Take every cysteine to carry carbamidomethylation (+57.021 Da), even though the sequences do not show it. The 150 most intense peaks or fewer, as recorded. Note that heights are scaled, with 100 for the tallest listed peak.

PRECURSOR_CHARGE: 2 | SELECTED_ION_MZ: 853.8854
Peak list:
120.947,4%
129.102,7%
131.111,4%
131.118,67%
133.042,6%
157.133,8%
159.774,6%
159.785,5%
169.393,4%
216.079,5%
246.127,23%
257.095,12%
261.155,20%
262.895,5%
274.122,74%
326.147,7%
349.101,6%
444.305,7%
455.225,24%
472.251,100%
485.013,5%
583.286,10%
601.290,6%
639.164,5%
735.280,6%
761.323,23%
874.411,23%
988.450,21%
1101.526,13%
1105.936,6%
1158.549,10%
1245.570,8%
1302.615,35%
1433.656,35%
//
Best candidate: LCMGSGLNLCEPNNK
Reliability: firm
Precursor mass error: -1.4 ppm
Matched intensity: 75%
Cleavages seen: 11 of 14
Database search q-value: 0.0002
Source protein: Serotransferrin (TF, P02787)
Taxon: Homo sapiens
Precursor neutral mass: 1705.756 Da
Fragment matches: y2 +NK = 261.155; y4 +PN = 472.251; y5 +E = 601.290; y6 +C = 761.323; y7 +L = 874.411; y8 +N = 988.450; y9 +L = 1101.526; y10 +G = 1158.549; y11 +S = 1245.570; y12 +G = 1302.615; y13 +M = 1433.656; b2 +LC = 274.122; y1-H2O = 129.102; y4-NH3 = 455.225; y5-H2O = 583.286; a2 = 246.127; PNN internal = 326.147; CMG internal = 349.101; Imm-C(cam) = 133.042

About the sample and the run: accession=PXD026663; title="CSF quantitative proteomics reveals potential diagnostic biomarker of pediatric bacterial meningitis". The sample was obtained from Homo sapiens. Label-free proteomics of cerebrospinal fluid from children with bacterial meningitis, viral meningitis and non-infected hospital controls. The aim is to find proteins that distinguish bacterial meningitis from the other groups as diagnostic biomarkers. Experimental condition: material: cerebrospinal fluid. Proteolytic enzyme: trypsin. Recorded on Q Exactive. Peaks come from MaxQuant's processed lists, in which most multiply charged fragments are given as 1+.